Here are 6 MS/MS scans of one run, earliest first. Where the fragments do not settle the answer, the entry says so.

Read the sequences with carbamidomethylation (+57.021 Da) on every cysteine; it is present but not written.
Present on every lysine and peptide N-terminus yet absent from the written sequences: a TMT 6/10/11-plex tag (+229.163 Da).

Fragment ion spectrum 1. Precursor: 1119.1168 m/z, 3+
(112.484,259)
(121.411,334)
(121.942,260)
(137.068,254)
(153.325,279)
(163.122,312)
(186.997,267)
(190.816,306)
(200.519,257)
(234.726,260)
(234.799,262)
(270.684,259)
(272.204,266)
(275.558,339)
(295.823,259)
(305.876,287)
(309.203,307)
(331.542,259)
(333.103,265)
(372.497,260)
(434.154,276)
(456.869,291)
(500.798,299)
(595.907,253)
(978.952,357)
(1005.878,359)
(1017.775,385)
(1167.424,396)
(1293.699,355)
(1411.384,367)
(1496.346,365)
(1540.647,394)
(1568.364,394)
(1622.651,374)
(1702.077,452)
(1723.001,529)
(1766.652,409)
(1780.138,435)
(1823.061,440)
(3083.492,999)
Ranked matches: not identified

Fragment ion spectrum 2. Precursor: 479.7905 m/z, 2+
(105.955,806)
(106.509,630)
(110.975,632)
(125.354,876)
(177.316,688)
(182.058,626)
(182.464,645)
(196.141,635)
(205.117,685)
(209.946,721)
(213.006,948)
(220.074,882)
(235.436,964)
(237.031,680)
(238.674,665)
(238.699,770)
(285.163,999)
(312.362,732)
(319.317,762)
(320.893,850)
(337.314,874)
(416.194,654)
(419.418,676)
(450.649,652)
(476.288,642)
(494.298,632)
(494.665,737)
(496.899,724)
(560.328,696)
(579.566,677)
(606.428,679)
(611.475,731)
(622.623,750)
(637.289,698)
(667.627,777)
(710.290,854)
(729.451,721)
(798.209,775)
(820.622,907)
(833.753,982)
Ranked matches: no peptide assigned

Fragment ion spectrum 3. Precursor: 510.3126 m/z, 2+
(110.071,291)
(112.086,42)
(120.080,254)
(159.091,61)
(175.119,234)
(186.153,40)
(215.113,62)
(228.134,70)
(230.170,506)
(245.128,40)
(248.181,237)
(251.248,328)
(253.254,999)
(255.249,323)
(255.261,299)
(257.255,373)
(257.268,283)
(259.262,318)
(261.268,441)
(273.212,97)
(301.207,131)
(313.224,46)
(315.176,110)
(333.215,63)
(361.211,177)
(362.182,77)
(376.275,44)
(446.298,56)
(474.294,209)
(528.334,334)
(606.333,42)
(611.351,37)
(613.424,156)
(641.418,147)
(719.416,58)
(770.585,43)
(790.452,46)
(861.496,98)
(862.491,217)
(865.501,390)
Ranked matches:
1. AIGGLFGR (confidence 0.90)
Annotation: 112.086: Imm-R-NH3; 120.080: Imm-F; 175.119: y1+; 215.113: y2-NH3+; 230.170: whole tag; 273.212: a1+; 301.207: b1+; 362.182: y3-NH3+; 528.334: b4+; 606.333: y6+; 613.424: a5+; 641.418: b5+; 719.416: y7+

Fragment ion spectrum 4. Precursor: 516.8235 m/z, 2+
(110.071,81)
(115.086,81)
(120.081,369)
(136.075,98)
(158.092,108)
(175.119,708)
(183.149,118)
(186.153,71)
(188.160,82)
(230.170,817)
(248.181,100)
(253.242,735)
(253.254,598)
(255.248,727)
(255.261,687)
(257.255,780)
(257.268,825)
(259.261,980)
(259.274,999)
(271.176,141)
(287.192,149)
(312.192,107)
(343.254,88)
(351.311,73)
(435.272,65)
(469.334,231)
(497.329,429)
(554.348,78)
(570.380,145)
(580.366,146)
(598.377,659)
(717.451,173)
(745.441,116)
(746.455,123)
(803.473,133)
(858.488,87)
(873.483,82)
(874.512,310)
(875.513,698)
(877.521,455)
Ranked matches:
1. GPLTFLR (confidence 0.70)
Annotation: 120.081: Imm-F; 158.092: y1-NH3+; 175.119: y1+; 230.170: whole tag; 271.176: y2-NH3+; 287.192: b1+; 312.192: internal-PLT; 435.272: y3+; 469.334: a3+; 497.329: b3+; 570.380: a4+; 580.366: b4-H2O+; 598.377: b4+; 717.451: a5+; 745.441: b5+; 746.455: y6+

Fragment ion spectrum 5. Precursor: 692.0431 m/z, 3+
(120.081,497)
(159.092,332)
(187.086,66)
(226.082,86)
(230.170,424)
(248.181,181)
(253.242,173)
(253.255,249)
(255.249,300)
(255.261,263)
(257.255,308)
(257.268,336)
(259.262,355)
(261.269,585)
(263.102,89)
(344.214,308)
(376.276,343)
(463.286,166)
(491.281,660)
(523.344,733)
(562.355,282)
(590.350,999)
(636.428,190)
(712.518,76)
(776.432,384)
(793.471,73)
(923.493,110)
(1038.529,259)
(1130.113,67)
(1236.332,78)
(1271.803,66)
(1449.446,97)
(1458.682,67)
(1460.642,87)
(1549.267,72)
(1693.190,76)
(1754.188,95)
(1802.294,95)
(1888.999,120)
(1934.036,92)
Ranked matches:
1. NFVWFDTGNQIFK (confidence 0.99)
Annotation: 120.081: Imm-F; 159.092: Imm-W; 230.170: whole tag; 263.102: internal-FD; 344.214: b1+; 376.276: y1+; 463.286: a2+; 491.281: b2+; 523.344: y2+; 562.355: a3+; 590.350: b3+; 636.428: y3+; 776.432: b4+; 923.493: b5+; 1038.529: b6+

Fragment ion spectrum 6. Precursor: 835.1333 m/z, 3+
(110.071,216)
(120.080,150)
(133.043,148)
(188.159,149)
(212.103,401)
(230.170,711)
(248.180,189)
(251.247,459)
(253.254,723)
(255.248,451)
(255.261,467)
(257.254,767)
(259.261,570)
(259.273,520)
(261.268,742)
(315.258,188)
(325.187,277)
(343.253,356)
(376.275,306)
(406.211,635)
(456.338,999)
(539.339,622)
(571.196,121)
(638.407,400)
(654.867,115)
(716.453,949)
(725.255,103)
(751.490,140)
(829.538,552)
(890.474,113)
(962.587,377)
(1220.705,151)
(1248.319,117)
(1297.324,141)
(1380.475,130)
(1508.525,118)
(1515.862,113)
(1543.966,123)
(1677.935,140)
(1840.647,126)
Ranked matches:
1. LLPYLYNCQFPNIVYK (confidence 0.99)
Annotation: 120.080: Imm-F; 133.043: Imm-C(cam); 230.170: whole tag; 315.258: a1+; 325.187: internal-PNI; 343.253: b1+; 376.275: y1+; 456.338: b2+; 539.339: y2+; 638.407: y3+; 716.453: b4+; 751.490: y4+; 829.538: b5+; 962.587: y6+

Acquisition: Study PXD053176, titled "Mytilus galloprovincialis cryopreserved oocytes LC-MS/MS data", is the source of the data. Sample: Mytilus galloprovincialis. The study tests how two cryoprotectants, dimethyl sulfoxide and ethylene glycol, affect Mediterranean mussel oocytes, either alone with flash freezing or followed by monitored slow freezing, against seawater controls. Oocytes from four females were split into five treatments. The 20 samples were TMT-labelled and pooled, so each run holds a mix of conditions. Recorded for this sample: material: oocytes; multiplexed conditions: seawater control, DMSO 1.5 M, ethylene glycol 1.5 M, each cryoprotectant with flash freezing or monitored slow freezing; fraction: 8. Proteolysis was carried out with trypsin. MS used: LTQ Orbitrap Elite.